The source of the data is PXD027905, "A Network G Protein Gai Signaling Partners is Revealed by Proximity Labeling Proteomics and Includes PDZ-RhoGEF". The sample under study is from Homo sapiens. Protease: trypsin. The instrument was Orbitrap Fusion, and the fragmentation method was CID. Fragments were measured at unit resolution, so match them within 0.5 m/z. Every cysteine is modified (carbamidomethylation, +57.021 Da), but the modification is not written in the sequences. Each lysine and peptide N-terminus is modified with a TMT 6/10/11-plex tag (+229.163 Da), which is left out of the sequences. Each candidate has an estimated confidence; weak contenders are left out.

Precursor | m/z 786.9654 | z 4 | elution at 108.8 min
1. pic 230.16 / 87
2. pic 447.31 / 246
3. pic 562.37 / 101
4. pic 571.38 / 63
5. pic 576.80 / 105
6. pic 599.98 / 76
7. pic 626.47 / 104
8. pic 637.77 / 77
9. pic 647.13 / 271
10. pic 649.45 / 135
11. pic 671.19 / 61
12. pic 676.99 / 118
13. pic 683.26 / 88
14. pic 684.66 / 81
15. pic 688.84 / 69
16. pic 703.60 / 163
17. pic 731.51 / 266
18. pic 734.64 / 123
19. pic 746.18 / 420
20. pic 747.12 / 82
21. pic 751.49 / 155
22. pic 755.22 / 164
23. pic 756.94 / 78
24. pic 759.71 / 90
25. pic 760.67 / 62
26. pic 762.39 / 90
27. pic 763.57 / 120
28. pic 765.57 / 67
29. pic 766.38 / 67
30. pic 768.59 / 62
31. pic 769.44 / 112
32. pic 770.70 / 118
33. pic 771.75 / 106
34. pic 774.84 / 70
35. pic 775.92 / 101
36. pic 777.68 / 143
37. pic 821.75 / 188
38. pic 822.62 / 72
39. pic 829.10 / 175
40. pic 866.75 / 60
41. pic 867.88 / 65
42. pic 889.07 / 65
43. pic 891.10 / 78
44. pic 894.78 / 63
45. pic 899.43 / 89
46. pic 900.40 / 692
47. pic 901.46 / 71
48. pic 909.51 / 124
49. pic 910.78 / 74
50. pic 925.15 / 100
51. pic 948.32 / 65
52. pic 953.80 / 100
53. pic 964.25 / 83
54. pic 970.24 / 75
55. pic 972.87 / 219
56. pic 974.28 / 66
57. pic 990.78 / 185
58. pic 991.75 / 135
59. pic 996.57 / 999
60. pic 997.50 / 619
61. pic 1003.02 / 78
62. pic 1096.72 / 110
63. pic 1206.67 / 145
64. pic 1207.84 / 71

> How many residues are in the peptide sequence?
Number of residues: 22.

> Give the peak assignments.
[(447.31, "y2 +AK"), (562.37, "y3 +D"), (762.39, "y5 +TV"), (909.51, "y6 +F"), (1206.67, "y9 +PAE"), (889.07, "y12 2+ +VNK"), (974.28, "y14 2+ +VA"), (821.75, "y17 3+ +KTG"), (953.80, "y21 3+"), (683.26, "b5"), (571.38, "b7 2+ +KT"), (599.98, "b8 2+ +G"), (649.45, "b9 2+ +V"), (734.64, "b11 2+ +AV"), (970.24, "b13 2+ +NK"), (746.18, "b16 3+ +PAE"), (829.10, "b18 3+ +FT"), (900.40, "b20 3+ +VD"), (1207.84, "y9 M+1")]

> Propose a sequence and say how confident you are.
GPGLEKTGVAVNKPAEFTVDAK
Estimated probability: 0.99